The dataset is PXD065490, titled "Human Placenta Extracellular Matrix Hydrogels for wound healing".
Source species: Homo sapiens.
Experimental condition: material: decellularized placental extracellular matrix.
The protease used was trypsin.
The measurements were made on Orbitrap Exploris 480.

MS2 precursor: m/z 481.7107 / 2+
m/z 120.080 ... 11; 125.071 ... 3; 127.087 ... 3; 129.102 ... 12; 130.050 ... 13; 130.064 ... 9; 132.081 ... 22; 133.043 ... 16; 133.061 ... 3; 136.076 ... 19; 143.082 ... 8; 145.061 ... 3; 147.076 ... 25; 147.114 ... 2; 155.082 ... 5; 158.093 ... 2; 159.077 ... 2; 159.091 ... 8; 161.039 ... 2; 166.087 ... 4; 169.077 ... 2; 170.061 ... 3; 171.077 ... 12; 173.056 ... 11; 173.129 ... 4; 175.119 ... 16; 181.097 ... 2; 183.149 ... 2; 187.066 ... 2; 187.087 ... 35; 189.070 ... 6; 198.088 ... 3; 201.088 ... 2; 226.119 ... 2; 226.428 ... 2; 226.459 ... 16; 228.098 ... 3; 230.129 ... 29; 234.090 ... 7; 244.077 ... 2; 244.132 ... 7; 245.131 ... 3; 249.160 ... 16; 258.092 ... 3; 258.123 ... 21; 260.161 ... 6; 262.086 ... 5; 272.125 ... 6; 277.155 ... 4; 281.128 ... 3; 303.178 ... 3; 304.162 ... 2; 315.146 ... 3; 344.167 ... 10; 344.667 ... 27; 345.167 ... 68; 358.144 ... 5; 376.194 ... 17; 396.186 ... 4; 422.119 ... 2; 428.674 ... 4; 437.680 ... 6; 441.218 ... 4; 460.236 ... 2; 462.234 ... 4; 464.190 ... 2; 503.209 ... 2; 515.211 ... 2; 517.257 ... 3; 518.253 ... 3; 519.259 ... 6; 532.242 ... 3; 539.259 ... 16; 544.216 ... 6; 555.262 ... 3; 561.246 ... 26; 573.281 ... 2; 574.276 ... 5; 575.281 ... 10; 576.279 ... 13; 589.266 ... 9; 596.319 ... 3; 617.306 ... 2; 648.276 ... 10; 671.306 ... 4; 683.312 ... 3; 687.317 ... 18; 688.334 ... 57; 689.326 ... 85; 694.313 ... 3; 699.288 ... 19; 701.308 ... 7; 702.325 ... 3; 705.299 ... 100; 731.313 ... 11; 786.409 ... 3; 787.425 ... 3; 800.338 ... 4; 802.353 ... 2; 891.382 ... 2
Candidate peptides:
1. AWGSPC(cam)ER (high)
PTMs: carbamidomethylation on C6
Elemental formula: C40H59N13O13S
Calculated mass: 961.4076 Da
Explained intensity: 25%
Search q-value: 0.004
Neutral mass: 961.407 Da
Cleavage: one end was not made by the enzyme
Order taken from the database: none
Peak annotations: 175.12 (y(1)), 304.16 (y(2)), 464.19 (y(3)), 561.25 (y(4)), 281.13 (y(4)(2+)), 648.28 (y(5)), 705.30 (y(6)), 891.38 (y(7)), 258.12 (b(2)), 315.15 (b(3)), 158.09 (y(1)-NH3), 544.22 (y(4)-NH3), 272.13 (y(4)-H2O(2+)), 437.68 (y(7)-NH3(2+)), 230.13 (a(2)), 133.04 (immonium C(cam)), 159.09 (immonium W)